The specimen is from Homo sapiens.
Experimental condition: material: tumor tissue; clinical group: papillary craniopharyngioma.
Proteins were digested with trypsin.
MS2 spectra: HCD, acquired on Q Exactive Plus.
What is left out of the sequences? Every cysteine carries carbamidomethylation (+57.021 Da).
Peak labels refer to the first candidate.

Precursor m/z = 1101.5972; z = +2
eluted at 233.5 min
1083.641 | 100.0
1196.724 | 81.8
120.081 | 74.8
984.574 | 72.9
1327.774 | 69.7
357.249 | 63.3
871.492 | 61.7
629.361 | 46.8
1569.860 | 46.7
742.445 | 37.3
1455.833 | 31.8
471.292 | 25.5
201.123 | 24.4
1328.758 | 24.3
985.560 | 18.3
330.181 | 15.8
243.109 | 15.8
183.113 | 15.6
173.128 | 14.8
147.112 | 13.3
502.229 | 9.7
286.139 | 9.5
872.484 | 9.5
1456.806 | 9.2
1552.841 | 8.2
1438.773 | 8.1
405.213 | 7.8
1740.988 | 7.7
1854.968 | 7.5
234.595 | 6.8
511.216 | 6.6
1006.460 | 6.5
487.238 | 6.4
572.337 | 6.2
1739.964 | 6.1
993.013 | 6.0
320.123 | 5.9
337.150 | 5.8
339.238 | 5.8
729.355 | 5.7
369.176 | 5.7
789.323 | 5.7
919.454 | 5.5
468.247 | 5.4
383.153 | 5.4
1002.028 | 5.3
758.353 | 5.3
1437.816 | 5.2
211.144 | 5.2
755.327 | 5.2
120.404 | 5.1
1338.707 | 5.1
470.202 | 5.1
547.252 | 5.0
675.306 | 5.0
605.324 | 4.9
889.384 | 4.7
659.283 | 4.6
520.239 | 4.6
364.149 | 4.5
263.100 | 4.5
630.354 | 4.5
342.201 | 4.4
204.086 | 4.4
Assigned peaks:
* 120.081 = immonium F
* 147.112 = y1
* 173.128 = a2
* 183.113 = b2-H2O
* 201.123 = b2
* 211.144 = int(PL)
* 243.109 = int(NQ)
* 263.100 = int(FN[Deamidated])
* 286.139 = int(N[Deamidated]GL)
* 320.123 = int(FN[Deamidated]G)
* 330.181 = b3-H2O
* 339.238 = y3-H2O
* 342.201 = int(VIE)
* 357.249 = y3
* 364.149 = int(TFN[Deamidated])
* 471.292 = y4
* 502.229 = b5-H2O
* 520.239 = b5
* 572.337 = y5
* 629.361 = y6
* 729.355 = b7-H2O
* 742.445 = y7
* 871.492 = y8
* 984.574 = y9
* 993.013 = y18-NH3++
* 1006.460 = b9
* 1083.641 = y10
* 1196.724 = y11
* 1327.774 = y12
* 1437.816 = y13-H2O
* 1455.833 = y13
* 1552.841 = y14-NH3
* 1569.860 = y14
* 1739.964 = y16
Rank 1: VTFN[Deamidated]GLNQMIVIELGTNPLK, 99%
Elemental formula: C99H164N24O30S
Monoisotopic mass: 2201.1766 Da
Mass error: +1.5 ppm
Intensity explained: 81%
Backbone bonds with an ion: 16 of 19
Observed mass: 2201.180 Da
Stretches of unproven order: V1-T2, F3-N4, P18-L19